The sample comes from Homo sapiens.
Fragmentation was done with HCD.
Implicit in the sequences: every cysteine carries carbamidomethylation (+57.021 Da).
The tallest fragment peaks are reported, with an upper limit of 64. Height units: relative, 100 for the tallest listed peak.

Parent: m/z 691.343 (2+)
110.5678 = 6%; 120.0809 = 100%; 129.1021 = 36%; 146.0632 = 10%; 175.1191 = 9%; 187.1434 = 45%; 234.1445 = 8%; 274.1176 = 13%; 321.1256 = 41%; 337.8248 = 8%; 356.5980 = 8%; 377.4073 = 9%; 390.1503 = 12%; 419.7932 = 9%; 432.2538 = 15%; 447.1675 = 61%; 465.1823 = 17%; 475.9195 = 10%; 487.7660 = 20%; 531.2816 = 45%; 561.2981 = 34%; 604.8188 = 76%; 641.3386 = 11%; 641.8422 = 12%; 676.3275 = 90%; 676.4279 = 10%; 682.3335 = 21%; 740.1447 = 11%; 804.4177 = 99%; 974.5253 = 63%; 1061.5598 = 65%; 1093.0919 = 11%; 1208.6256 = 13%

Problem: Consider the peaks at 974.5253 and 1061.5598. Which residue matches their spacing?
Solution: A residue mass of 87.0320, that of serine (S), matches the observed gap of 87.0345.

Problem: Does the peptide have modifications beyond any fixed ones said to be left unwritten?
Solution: Yes. Mods: acetylation on the N-terminus.

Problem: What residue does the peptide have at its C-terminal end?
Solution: Arginine, i.e. R.

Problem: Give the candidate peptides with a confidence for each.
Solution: {"(+42.01)-MFSGLKDETVGR": "99%"}

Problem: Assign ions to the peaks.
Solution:
m/z 120.0809: Imm-F
m/z 146.0632: a1+
m/z 175.1191: y1+
m/z 321.1256: b2+
m/z 390.1503: b3-H2O+
m/z 432.2538: y4+
m/z 447.1675: b4-H2O+
m/z 465.1823: b4+
m/z 487.7660: y9++
m/z 531.2816: y10++
m/z 561.2981: y5+
m/z 604.8188: y11++
m/z 676.3275: y6+
m/z 682.3335: prec-H2O++
m/z 804.4177: y7+
m/z 974.5253: y9+
m/z 1061.5598: y10+
m/z 1208.6256: y11+

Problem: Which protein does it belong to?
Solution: Protein XRP2 (RP2, O75695), residues 41 to 52.

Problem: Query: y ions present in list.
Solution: y1, y4, y5, y6, y7, y9, y10 and y11.

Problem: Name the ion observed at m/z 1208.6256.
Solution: m/z: 1208.6256 | Ion: y11+ | Description: the last 11 residues (FSGLKDETVGR), charge 1+

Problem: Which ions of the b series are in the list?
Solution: b2 and b4.